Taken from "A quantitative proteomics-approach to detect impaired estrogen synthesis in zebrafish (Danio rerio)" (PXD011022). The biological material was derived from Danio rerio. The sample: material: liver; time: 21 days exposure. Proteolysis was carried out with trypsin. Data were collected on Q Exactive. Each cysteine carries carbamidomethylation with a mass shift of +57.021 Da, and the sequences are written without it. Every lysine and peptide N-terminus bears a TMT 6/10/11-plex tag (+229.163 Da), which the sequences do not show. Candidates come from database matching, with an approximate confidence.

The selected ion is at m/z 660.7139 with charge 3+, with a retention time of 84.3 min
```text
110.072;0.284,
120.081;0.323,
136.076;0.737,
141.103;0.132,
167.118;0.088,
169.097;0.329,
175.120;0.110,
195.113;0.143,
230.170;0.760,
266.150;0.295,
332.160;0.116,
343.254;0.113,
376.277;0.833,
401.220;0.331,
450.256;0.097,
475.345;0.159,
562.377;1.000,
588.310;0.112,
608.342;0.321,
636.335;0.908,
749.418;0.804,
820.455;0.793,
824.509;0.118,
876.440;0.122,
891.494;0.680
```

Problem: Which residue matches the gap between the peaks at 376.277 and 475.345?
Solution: Observed 99.068, residue mass 99.068, matched to valine (V).

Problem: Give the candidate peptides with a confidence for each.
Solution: YGWLAAPPAYVSVK (confidence 0.99)

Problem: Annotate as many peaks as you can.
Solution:
imm Y	136.076
AP-CO internal	141.103
PP-CO internal	167.118
AP internal	169.097
PP internal	195.113
cleaved tag	230.170
APP internal	266.150
PAY internal	332.160
y1+	376.277
b2+	450.256
y2+	475.345
y3+	562.377
a3+	608.342
b3+	636.335
b4+	749.418
b5+	820.455
y5+	824.509
b6+	891.494

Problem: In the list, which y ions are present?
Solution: y1, y2, y3 and y5.

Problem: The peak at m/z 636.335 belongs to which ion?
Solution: The peak at m/z 636.335 is the ion b3+, which here means the first 3 residues (YGW), charge 1+.